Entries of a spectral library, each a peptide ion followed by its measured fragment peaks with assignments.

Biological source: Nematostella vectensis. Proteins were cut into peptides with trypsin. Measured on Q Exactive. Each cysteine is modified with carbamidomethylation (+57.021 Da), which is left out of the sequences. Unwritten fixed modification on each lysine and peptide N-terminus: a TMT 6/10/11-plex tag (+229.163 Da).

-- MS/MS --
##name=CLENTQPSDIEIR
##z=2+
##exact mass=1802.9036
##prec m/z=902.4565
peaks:
110.071 Th / 7; 115.086 Th / 8; 133.042 Th / 29 imm. C(cam); 136.075 Th / 7; 138.054 Th / 6; 140.046 Th / 51; 158.092 Th / 12 y1-NH3; 166.025 Th / 9
168.064 Th / 11; 175.118 Th / 82 y1; 176.159 Th / 10; 188.159 Th / 7; 226.117 Th / 14 int QP; 230.169 Th / 83 intact tag; 233.095 Th / 14; 243.133 Th / 8 int LE
248.179 Th / 9; 261.090 Th / 6; 271.175 Th / 13 y2-NH3; 282.107 Th / 7 int PSD-H2O; 288.201 Th / 100 y2; 300.117 Th / 27 int PSD; 307.104 Th / 11; 345.195 Th / 10
362.204 Th / 29 a1; 376.273 Th / 12; 390.199 Th / 67 b1; 415.206 Th / 9; 416.234 Th / 8; 424.212 Th / 8; 475.288 Th / 14 a2; 503.287 Th / 22 b2
530.327 Th / 95 y4; 542.242 Th / 15 int PSDIE; 604.329 Th / 9 a3; 666.325 Th / 10; 737.364 Th / 12; 746.367 Th / 34 b4; 755.371 Th / 6; 812.413 Th / 7 y7-NH3
819.420 Th / 8 a5; 829.439 Th / 50 y7; 847.414 Th / 30 b5; 864.441 Th / 12; 880.445 Th / 13; 931.446 Th / 7; 947.478 Th / 19 a6; 957.475 Th / 16
975.471 Th / 65 b6; 1043.426 Th / 7; 1058.545 Th / 13 y9; 1172.586 Th / 30 y10; 1257.557 Th / 7 b9-NH3; 1263.641 Th / 41; 1274.581 Th / 39 b9; 1301.625 Th / 21 y11
1387.657 Th / 11 b10; 1414.710 Th / 26 y12; 1516.710 Th / 20 b11; 1574.738 Th / 14; 1629.762 Th / 12; 1645.779 Th / 25; 1785.887 Th / 23; 1797.952 Th / 7
Posterior probability: 0.99